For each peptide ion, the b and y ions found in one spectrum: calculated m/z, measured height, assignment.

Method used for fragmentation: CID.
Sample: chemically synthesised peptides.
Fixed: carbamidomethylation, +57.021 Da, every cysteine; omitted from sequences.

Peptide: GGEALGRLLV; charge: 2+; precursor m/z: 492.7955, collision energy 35
231.170	3	y2
244.093	1	b3
315.130	2	b4
344.254	1	y3
377.714	6	b8²⁺
428.214	9	b5
434.256	100	b9²⁺
435.774	1	y8²⁺
464.285	2	y9²⁺
500.355	1	y4
557.377	16	y5
641.337	3	b7
670.461	4	y6
741.498	3	y7
754.421	12	b8
867.505	16	b9

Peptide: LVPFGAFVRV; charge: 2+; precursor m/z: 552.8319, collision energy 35
213.160	2	b2
446.756	100	y8²⁺
494.292	4	b9²⁺
648.383	2	y6
892.504	10	y8

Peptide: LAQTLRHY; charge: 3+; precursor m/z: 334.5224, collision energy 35
182.081	8	y1
185.128	9	b2
313.187	19	b3
319.140	7	y2
345.190	4	y5²⁺
409.219	55	y6²⁺
410.743	31	b7²⁺
444.738	100	y7²⁺

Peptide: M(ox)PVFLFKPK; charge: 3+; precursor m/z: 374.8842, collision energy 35
244.166	80	y2
245.095	7	b2
260.168	53	y4²⁺
316.710	20	y5²⁺
390.244	13	y6²⁺
440.243	40	b7²⁺
488.770	100	b8²⁺
491.232	33	b4
519.329	40	y4
604.316	13	b5
632.413	7	y5
779.481	7	y6